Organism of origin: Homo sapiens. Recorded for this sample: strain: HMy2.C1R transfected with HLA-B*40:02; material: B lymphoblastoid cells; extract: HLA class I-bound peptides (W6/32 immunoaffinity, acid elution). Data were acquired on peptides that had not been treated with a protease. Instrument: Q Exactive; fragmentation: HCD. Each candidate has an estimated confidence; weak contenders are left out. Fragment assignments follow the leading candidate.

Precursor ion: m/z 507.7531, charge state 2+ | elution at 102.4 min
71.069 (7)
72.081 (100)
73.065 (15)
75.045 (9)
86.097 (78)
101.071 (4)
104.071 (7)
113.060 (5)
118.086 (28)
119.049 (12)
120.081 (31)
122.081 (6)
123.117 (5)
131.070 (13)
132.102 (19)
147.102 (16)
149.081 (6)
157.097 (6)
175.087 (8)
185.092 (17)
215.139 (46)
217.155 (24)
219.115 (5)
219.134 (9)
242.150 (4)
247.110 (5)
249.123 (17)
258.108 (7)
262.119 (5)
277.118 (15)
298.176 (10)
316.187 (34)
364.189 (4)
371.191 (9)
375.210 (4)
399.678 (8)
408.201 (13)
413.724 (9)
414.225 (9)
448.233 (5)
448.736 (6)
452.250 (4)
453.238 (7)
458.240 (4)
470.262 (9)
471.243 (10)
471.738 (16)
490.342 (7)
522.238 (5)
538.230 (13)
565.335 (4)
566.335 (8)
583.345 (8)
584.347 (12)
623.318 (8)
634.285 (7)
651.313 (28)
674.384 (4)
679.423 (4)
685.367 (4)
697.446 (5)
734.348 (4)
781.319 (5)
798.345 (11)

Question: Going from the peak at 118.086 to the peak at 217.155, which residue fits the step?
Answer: Subtraction gives 99.069, which matches the residue mass of valine (V) (99.068).

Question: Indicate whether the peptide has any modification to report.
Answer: Yes: oxidation on M6.

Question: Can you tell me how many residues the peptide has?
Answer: The peptide is 8 residues long.

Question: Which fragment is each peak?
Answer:
ion	m/z
y1 +V	118.086
y2 +V	217.155
y3 +M(ox)	364.189
b2 +FE	277.118
b4 +FN	538.230
b5 +I	651.313
b6 +M(ox)	798.345
y6-CH4SO	674.384
b5-NH3	634.285
b6-CH4SO	734.348
b6-NH3	781.319
a2	249.123
a5	623.318
int M(ox)V-CO	219.115
int M(ox)V	247.110
int FN	262.119
int FNIM(ox)	522.238
immonium V	72.081
immonium L/I	86.097
immonium F	120.081

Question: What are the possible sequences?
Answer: FEFNIM(ox)VV, very high

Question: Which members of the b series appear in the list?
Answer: b2, b4, b5 and b6.

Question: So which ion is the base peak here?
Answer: Peak m/z 72.081 -> immonium V: the immonium ion of valine.